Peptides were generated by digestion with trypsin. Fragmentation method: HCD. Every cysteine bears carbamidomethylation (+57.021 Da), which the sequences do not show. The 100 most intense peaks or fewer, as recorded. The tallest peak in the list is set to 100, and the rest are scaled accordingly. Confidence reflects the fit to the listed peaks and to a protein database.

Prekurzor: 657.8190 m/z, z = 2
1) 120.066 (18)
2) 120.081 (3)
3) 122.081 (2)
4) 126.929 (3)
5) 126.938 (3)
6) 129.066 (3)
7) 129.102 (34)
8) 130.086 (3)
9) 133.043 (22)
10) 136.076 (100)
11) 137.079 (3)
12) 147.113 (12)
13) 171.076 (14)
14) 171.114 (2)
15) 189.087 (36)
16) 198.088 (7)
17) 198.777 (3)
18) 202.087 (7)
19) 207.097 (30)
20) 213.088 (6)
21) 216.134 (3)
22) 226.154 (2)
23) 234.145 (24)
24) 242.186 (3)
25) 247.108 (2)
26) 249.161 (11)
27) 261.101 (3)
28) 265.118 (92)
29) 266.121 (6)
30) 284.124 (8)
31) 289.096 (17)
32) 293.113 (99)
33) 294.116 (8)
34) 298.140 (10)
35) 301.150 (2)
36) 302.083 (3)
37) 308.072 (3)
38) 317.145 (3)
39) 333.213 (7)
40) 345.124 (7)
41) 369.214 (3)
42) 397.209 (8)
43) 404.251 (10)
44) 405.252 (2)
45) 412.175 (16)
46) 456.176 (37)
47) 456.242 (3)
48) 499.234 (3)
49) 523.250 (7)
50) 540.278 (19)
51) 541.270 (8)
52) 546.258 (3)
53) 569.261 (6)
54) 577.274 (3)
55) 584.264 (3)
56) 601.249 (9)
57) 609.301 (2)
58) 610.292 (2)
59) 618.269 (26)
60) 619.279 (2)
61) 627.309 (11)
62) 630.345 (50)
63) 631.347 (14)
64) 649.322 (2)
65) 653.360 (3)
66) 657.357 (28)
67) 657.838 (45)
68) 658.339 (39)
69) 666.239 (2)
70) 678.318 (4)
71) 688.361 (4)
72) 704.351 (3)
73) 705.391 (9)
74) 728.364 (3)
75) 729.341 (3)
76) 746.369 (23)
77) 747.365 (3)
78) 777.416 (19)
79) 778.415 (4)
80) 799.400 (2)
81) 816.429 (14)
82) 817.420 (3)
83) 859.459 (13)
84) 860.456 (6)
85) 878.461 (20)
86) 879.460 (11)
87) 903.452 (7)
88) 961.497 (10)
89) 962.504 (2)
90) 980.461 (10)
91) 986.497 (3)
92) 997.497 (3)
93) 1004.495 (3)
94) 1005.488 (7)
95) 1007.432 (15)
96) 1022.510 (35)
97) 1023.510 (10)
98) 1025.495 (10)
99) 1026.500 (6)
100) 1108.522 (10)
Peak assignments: y1 at 120.066; imm. Y at 136.076; imm. Y+i at 137.079; y2-H2O at 189.087; y2 at 207.097; int PD at 213.088; int KP at 226.154; int IK at 242.186; a2 at 265.118; a2+i at 266.121; int PDA at 284.124; b2 at 293.113; b2+i at 294.116; y3-H2O at 317.145; int YIK at 405.252; b3 at 456.176; b9-NH3²⁺ at 546.258; b4 at 569.261; y6-NH3 at 601.249; y6 at 618.269; y7-H2O at 728.364; y7-NH3 at 729.341; y7 at 746.369; y8 at 859.459; y8+i at 860.456; b8 at 980.461; y9-H2O at 1004.495; y9-NH3 at 1005.488; y9 at 1022.510; y9+i at 1023.510; b9 at 1108.522
Top candidate: YEYIKPDAQST
Match confidence: good
PTMs: none
Elemental formula: C59H87N13O21
Monoisotopic mass: 1313.6139 Da
Mass error: +7.2 ppm
Explained intensity: 49%
Cleavages seen: 7 of 10
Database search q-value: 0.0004
Precursor neutral mass: 1313.623 Da
Peptide ends: one end was not made by the enzyme